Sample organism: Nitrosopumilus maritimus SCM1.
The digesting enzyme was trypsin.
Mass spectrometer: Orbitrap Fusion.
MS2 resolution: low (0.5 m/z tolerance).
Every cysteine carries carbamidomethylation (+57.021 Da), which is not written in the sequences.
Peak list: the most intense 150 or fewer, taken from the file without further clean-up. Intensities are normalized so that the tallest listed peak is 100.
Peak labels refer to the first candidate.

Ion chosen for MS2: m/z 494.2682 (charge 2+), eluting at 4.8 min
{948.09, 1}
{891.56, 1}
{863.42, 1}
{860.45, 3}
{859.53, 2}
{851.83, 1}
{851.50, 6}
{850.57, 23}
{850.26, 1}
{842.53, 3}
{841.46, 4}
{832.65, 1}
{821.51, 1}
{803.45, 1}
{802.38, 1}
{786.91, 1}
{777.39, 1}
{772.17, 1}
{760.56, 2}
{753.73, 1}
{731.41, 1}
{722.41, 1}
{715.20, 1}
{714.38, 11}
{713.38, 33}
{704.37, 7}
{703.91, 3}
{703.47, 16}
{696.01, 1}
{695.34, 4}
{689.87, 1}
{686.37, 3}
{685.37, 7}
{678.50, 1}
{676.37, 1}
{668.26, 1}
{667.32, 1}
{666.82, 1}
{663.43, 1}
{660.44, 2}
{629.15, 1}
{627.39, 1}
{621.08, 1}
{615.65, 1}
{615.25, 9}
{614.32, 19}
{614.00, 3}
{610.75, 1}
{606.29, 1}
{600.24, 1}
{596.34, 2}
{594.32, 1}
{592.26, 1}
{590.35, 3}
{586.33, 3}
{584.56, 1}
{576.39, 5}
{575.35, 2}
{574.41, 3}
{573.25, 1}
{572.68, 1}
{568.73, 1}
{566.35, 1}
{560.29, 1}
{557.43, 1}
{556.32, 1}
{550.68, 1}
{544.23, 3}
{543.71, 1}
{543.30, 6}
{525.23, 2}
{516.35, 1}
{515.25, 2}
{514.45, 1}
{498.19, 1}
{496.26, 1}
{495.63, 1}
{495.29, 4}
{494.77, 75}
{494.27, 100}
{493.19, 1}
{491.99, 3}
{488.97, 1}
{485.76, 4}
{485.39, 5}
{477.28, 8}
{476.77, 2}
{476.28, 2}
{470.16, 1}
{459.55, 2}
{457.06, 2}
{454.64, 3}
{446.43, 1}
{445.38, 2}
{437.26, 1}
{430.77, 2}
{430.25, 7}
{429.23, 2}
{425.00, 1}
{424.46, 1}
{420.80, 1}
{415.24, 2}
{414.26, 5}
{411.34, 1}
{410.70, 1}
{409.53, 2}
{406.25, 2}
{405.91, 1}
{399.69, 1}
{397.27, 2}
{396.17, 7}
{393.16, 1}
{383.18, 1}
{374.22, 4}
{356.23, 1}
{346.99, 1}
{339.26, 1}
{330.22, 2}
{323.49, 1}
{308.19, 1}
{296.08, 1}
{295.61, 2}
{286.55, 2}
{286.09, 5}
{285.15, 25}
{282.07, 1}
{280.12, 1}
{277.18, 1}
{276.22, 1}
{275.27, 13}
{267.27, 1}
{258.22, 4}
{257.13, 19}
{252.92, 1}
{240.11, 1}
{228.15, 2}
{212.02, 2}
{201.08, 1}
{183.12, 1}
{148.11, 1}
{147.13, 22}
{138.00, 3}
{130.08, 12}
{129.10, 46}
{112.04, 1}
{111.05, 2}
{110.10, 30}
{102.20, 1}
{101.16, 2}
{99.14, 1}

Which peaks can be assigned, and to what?
129.10 y1-H2O, 147.13 y1, 257.13 a2, 267.27 b2-H2O, 275.27 y2, 285.15 b2, 374.22 y3, 396.17 b3-H2O, 397.27 b3-H2O M+1, 414.26 b3, 415.24 b3 M+1, 445.38 y4, 485.39 p-H2O++, 525.23 b4-H2O, 543.30 b4, 574.41 y5, 596.34 b5-H2O, 614.32 b5, 615.25 b5 M+1, 695.34 b6-H2O, 703.47 y6, 713.38 b6, 714.38 b6 M+1, 841.46 b7, 850.57 y7, 851.50 y7 M+1

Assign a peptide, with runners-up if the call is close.
HFEEAVKK (0.99)

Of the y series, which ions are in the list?
y1, y2, y3, y4, y5, y6 and y7.

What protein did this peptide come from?
AAA family ATPase, CDC48 subfamily (Nmar_0101, A9A140), residues 696 to 703.

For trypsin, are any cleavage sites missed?
Yes, 1; the enzyme did not cut after K7.

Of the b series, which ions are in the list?
b2, b3, b4, b5, b6 and b7.